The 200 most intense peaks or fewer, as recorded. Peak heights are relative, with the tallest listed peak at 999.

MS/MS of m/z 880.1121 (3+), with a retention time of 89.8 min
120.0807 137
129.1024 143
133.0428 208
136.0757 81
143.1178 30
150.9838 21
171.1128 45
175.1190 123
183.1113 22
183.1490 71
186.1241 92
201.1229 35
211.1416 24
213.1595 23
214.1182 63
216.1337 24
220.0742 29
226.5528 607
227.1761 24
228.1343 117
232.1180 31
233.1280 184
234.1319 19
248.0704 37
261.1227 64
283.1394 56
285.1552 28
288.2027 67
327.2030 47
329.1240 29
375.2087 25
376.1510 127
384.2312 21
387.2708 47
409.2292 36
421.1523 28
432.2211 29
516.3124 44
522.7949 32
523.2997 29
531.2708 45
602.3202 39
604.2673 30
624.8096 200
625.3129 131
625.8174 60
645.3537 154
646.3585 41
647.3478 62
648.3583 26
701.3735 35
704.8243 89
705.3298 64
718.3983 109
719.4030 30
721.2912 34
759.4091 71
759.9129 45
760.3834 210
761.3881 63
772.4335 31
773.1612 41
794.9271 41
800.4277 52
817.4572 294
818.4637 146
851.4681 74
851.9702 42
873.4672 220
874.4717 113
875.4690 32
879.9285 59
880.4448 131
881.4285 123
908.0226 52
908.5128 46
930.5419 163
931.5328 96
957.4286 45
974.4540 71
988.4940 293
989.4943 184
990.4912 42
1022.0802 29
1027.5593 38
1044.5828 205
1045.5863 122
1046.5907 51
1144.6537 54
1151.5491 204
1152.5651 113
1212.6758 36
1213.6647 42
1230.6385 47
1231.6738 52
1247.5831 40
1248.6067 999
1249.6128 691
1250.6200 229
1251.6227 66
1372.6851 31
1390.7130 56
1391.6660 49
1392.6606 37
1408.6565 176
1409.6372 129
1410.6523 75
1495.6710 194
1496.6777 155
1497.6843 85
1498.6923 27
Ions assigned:
m/z 175.1190: y1
m/z 288.2027: y2
m/z 387.2708: y3
m/z 516.3124: y4
m/z 645.3537: y5
m/z 760.3834: y6
m/z 873.4672: y7
m/z 988.4940: y8
m/z 1151.5491: y9
m/z 1248.6067: y10
m/z 624.8096: y10(2+)
m/z 704.8243: y11(2+)
m/z 1495.6710: y12
m/z 216.1337: b2
m/z 647.3478: b6
m/z 817.4572: b8
m/z 409.2292: b8(2+)
m/z 930.5419: b9
m/z 1044.5828: b10
m/z 522.7949: b10(2+)
m/z 1390.7130: b13
m/z 800.4277: b8-17
m/z 1027.5593: b10-17
m/z 1212.6758: b12-18
m/z 1213.6647: b12-17
m/z 143.1178: internal GL-28
m/z 171.1128: internal GL
m/z 186.1241: internal KG
m/z 213.1595: internal VI
m/z 214.1182: internal NV
m/z 220.0742: internal SC[Carbamidomethyl]-28
m/z 228.1343: internal LN
m/z 233.1280: internal PY-28
m/z 248.0704: internal SC[Carbamidomethyl]
m/z 261.1227: internal PY
m/z 285.1552: internal GLN
m/z 327.2030: internal VIN
m/z 376.1510: internal PYD
m/z 421.1523: internal C[Carbamidomethyl]PY
m/z 432.2211: internal GLNF
m/z 120.0807: imm. F
m/z 133.0428: imm. C(cam)
m/z 136.0757: imm. Y
m/z 234.1319: internal PY-28 isotope
m/z 523.2997: b10(2+) isotope
m/z 625.3129: y10(2+) isotope
m/z 625.8174: y10(2+) 2nd isotope
m/z 646.3585: y5 isotope
m/z 705.3298: y11(2+) isotope
m/z 761.3881: y6 isotope
m/z 818.4637: b8 isotope
m/z 874.4717: y7 isotope
m/z 875.4690: y7 2nd isotope
m/z 989.4943: y8 isotope
m/z 990.4912: y8 2nd isotope
m/z 1045.5863: b10 isotope
m/z 1046.5907: b10 2nd isotope
m/z 1249.6128: y10 isotope
m/z 1250.6200: y10 2nd isotope
m/z 1251.6227: y10 3rd isotope
m/z 1496.6777: y12 isotope
m/z 1497.6843: y12 2nd isotope
m/z 1498.6923: y12 3rd isotope
Ranked matches:
  SKGLNFAVINVSC[Carbamidomethyl]PYDLDEEVLR (98%)
PTMs: carbamidomethylation on C13
Error: +1.4 ppm
Backbone bonds with an ion: 17 of 22
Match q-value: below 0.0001
Organism: Fervidobacterium pennivorans
Neutral mass: 2637.314 Da
Residues the ladder does not order: S1-K2, G3-F6, A7-V8

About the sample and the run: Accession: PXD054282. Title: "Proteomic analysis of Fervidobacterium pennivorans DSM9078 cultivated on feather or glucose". The origin of the sample is Fervidobacterium pennivorans DSM 9078. Proteins were cut into peptides with trypsin. Instrument = Orbitrap Exploris 480.